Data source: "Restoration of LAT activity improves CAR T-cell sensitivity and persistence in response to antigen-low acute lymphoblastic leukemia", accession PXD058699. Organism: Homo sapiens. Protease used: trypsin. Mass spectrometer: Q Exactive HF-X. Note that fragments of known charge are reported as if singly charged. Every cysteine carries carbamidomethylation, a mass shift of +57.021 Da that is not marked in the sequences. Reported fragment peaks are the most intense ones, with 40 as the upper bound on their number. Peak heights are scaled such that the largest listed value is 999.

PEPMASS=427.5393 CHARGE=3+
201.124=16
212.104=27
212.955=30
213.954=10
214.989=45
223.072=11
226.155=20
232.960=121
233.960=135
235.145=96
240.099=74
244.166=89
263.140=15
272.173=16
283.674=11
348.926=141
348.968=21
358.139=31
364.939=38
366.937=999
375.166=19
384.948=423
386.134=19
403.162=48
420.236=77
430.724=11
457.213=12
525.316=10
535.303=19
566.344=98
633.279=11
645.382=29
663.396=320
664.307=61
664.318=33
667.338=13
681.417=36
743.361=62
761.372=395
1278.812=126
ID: EQYVPPRS(+79.97)PK
Chance of being right: 0.99
Mass error: -0.1 ppm; Bonds covered: 4 of 9; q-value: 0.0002; From protein: La-related protein 4 (LARP4, Q71RC2); Residues: 715-724; Taxon: Homo sapiens
Assigned peaks:
y2 244.166
y5 664.318
y6 761.372
y7++ 430.724
y2-H2O 226.155
y4-H3PO4++ 235.145
y5-H3PO4 566.344
y5-H3PO4++ 283.674
y6-H3PO4 663.396
y6-H2O 743.361
b2-H2O 240.099
b3-H2O 403.162